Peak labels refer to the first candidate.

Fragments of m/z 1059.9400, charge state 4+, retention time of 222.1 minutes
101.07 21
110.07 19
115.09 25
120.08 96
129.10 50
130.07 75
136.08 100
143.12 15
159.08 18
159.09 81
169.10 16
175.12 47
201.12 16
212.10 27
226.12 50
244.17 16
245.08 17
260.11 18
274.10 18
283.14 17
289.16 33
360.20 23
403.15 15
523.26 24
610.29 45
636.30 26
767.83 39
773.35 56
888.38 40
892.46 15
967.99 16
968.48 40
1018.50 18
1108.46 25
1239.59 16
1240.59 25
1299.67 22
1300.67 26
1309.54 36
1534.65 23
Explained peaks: {"imm(Q)": 101.07, "imm(Y)": 136.08, "b2": 159.08, "imm(W)": 159.09, "y1": 175.12, "PQ internal": 226.12, "DE internal": 245.08, "b3": 274.10, "PQG internal": 283.14, "y3": 289.16, "y4": 360.20, "y5": 523.26, "y6": 610.29, "y15^2+": 767.83, "y7": 773.35, "y8": 888.38, "y10": 1108.46, "y13": 1309.54, "y15": 1534.65}
Candidate: SADETWDSAIDTWSPSEWQM(+15.99)AYEPQGGSGYDYSYAGGR [very likely]
Modified residues: oxidation on M20
Calculated monoisotopic mass: 4235.7239 Da
Share of listed intensity explained: 55%
Bond coverage: 12 of 37
Protein match: Heterogeneous nuclear ribonucleoprotein K (HNRNPK, P61978)
Location: 340-377
Order taken from the database: S1-A2, E4-E23, P24-Q25, G26-S28, G29-Y30

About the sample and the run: This one is from Homo sapiens. Sample conditions: material: peripheral blood mononuclear cells; treatment: inflammatory stimulation plus dexamethasone; extract: nuclear proteins; method: Q Exactive LC-MS/MS. Dissociation method: HCD.